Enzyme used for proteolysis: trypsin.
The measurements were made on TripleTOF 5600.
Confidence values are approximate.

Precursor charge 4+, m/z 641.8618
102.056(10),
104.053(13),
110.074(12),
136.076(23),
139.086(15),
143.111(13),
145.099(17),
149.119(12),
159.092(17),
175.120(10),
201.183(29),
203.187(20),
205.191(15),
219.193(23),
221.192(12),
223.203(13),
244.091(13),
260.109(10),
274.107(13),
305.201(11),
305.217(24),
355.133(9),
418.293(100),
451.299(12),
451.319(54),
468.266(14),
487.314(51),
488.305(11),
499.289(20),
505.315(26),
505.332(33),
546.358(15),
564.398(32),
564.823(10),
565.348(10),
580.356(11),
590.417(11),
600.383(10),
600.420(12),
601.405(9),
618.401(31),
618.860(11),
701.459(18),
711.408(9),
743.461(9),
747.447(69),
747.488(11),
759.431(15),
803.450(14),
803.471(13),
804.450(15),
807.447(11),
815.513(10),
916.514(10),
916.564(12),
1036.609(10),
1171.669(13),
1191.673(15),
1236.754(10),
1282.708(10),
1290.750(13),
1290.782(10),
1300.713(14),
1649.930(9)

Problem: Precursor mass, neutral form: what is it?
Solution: A neutral mass of 2563.418 Da follows from (m/z − 1.00728) × 4.

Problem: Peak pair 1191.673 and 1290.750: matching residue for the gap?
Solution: A gap of 99.077 fits valine (V), residue mass 99.068.

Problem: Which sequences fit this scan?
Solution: [iTRAQ8plex]-LQEQLMGAVVMEK[iTRAQ8plex]PNIR, probability 90%

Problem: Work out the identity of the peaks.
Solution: 418.29 -> b1; 499.29 -> y4; 546.36 -> b2; 759.43 -> y11^2; 1191.67 -> y7; 803.45 -> b4; 1290.75 -> y8; 104.05 -> imm M; 175.12 -> y1
Further peaks fit a co-eluting peptide: [iTRAQ8plex]-ISIEMNGTLEDQLNHLK[iTRAQ8plex]/4 at m/z 641.61, with 564.40 -> y2; 701.46 -> y3; 747.45 -> b4; 1171.67 -> y7; 1300.71 -> y8